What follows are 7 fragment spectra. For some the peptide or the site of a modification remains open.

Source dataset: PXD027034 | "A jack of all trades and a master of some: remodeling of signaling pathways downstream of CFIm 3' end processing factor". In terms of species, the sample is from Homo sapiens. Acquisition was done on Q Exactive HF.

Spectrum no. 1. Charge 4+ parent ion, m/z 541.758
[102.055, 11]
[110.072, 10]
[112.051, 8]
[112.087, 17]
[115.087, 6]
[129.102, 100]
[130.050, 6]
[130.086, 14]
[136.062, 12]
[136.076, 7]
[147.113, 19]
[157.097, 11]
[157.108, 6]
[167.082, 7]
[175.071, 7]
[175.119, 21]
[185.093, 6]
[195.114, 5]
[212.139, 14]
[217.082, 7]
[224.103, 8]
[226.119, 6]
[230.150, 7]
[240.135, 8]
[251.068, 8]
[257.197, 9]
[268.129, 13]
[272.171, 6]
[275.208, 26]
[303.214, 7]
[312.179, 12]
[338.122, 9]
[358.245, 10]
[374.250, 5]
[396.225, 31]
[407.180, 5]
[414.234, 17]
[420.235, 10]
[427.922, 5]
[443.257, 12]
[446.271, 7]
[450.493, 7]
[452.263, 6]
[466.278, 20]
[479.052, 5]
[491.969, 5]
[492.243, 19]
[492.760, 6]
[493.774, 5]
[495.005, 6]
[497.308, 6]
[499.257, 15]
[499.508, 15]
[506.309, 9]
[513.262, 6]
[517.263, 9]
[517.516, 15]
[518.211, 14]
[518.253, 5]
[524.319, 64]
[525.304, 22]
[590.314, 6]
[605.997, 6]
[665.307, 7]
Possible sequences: unassigned

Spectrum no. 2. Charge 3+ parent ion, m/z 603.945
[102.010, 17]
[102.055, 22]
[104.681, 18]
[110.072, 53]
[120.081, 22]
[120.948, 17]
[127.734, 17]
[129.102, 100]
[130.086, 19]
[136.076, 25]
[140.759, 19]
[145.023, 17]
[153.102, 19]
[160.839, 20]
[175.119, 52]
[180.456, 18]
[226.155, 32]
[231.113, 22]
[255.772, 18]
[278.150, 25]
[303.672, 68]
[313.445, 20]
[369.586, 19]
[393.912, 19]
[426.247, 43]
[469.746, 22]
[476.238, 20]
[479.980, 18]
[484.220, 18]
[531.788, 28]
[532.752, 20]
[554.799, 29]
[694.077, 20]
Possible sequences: not identified

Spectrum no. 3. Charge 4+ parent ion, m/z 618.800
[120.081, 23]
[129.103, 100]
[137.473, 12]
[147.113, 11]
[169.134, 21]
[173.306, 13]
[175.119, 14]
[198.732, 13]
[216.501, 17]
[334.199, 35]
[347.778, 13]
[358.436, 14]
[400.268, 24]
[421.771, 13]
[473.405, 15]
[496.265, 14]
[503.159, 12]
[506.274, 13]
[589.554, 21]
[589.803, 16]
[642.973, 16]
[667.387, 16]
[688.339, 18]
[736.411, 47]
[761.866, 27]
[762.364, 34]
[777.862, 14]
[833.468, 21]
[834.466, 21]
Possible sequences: unassigned

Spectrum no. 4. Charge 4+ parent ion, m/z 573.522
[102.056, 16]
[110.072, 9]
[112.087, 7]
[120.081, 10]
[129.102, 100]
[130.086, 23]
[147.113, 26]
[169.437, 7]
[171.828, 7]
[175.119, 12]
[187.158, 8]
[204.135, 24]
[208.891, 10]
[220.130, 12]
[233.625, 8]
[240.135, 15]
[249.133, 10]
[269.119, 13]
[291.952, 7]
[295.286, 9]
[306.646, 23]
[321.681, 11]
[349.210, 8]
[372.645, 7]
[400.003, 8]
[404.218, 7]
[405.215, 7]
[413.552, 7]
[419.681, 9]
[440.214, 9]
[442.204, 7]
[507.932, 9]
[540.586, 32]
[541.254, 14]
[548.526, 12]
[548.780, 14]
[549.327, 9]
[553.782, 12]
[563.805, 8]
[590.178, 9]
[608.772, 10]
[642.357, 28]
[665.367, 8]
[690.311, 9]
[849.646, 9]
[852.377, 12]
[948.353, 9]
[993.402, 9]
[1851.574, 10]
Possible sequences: unknown

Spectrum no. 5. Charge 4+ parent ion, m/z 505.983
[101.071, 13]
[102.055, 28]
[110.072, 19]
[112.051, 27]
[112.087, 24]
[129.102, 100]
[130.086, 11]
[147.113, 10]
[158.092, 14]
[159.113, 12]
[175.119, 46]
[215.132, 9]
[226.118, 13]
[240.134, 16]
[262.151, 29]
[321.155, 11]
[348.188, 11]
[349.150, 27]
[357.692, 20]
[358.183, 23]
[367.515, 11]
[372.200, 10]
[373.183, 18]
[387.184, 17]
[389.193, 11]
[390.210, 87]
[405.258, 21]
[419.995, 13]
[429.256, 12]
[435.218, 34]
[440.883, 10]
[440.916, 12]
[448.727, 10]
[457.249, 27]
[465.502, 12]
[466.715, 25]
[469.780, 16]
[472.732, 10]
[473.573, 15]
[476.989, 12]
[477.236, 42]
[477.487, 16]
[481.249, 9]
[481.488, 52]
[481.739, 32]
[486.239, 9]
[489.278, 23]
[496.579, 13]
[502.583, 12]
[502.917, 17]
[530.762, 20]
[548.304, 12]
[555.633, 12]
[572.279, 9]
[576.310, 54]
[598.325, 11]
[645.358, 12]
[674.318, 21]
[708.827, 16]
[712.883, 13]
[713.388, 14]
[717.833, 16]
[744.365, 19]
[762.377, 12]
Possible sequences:
1) RYS[Phospho]EREEKTGESVQSR [85%]
2) RYSEREEKT[Phospho]GESVQSR [10%]
The site of the modification is ambiguous.
Mods: phosphorylation on S3; Bonds covered: 6 of 15
Identified fragments under the best match: 390.210 is y3+, 576.310 is y5+, 481.488 is parent-H3PO4++++, 175.119 is y1+, 481.739 is parent-H3PO4++++ iso1, 262.151 is y2+, 102.055 is imm. E, 466.715 is b7-H3PO4++, 112.087 is imm. R-NH3, 489.278 is y4+, 530.762 is b8-H3PO4++, 744.365 is y7-H2O+, 373.183 is y3-NH3+, 387.184 is internal EEK, 717.833 is b12-H3PO4++, 158.092 is y1-NH3+, 101.071 is imm. Q, 762.377 is y7+, 389.193 is b3-H3PO4+, 372.200 is y3-H2O+

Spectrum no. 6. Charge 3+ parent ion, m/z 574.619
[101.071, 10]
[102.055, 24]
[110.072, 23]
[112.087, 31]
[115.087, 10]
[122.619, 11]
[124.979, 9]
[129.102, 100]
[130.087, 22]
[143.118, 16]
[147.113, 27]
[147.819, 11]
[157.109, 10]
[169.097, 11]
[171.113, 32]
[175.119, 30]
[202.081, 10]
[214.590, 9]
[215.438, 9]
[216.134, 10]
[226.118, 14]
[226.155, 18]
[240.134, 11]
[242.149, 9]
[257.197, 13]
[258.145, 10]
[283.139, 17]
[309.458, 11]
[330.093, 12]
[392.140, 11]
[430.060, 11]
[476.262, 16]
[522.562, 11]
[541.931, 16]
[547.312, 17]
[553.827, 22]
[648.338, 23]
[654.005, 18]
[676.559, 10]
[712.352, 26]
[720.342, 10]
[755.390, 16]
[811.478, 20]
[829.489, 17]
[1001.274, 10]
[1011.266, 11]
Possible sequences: none found

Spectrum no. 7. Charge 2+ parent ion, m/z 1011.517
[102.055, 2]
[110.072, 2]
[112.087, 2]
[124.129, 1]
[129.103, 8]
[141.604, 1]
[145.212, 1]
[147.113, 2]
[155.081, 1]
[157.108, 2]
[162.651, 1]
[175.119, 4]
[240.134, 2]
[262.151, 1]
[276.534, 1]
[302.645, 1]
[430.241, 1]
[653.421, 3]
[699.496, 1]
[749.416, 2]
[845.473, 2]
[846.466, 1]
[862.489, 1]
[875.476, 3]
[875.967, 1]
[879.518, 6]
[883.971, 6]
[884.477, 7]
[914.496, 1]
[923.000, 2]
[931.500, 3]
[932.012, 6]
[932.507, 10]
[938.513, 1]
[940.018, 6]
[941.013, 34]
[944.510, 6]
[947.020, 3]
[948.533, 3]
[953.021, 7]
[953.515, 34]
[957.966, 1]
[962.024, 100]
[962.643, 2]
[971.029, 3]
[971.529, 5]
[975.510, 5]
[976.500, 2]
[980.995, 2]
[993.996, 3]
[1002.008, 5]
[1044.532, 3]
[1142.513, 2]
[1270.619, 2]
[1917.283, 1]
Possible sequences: none found